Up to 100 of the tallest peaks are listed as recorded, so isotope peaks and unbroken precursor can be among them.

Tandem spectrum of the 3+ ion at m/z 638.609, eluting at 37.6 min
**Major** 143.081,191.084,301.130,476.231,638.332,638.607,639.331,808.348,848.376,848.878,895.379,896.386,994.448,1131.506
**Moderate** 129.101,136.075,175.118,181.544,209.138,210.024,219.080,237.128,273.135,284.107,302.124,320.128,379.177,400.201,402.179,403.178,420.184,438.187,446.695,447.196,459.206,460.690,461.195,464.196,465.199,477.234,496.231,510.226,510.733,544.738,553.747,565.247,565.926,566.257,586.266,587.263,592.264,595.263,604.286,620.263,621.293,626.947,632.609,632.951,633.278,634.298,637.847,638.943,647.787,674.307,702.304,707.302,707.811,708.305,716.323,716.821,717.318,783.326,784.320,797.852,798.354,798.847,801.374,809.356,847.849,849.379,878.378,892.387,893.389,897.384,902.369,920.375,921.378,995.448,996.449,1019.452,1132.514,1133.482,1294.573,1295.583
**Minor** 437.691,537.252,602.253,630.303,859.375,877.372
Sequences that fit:
#1 SMTYHYHVSTCQPTCR	99%
PTMs: none | Explained intensity: 70% | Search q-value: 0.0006 | Protein's organism: Homo sapiens | Order not fixed by the main ion series: S1-M2, T14-C15
Peak annotations: [(895.379, "y8"), (476.231, "y4"), (191.084, "a2"), (848.376, "y14^2"), (848.878, "y14^2+i"), (896.386, "y8+i"), (994.448, "y9"), (301.130, "int(YH)"), (808.348, "y7"), (638.607, "precursor^3"), (1131.506, "y10"), (920.375, "b7"), (707.302, "y6"), (849.379, "y14^2+2i"), (402.179, "int(TYH)"), (638.943, "precursor^3+i"), (219.080, "b2"), (716.323, "y12^2"), (460.690, "b7^2"), (1132.514, "y10+i"), (798.354, "y13^2+i"), (1294.573, "y11"), (995.448, "y9+i"), (566.257, "y10^2"), (897.384, "y8+2i"), (797.852, "y13^2"), (461.195, "b7^2+i"), (604.286, "y5"), (273.135, "int(YH-CO)"), (716.821, "y12^2+i"), (553.747, "b9^2"), (708.305, "y6+i"), (477.234, "y4+i"), (459.206, "y4-NH3"), (136.075, "Imm-Y"), (783.326, "b6"), (921.378, "b7+i"), (809.356, "y7+i"), (647.787, "y11^2"), (632.609, "precursor-H2O^3"), (320.128, "b3"), (175.118, "y1"), (510.226, "b8^2"), (1295.583, "y11+i"), (892.387, "a7"), (438.187, "int(HYH)"), (565.247, "int(TYHY)"), (544.738, "b9-H2O^2"), (893.389, "a7+i"), (464.196, "int(YHY)"), (717.318, "y12^2+2i"), (379.177, "y3"), (587.263, "y5-NH3"), (1019.452, "b8"), (902.369, "b7-H2O"), (996.449, "y9+2i"), (595.263, "b10-H2O^2"), (400.201, "int(YHV)"), (877.372, "y8-H2O")]

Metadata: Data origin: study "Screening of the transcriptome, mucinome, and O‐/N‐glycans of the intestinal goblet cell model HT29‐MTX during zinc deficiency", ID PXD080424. Source species: Homo sapiens. The peptides come from proteins digested with trypsin. MS2 spectra: HCD, acquired on Orbitrap Eclipse.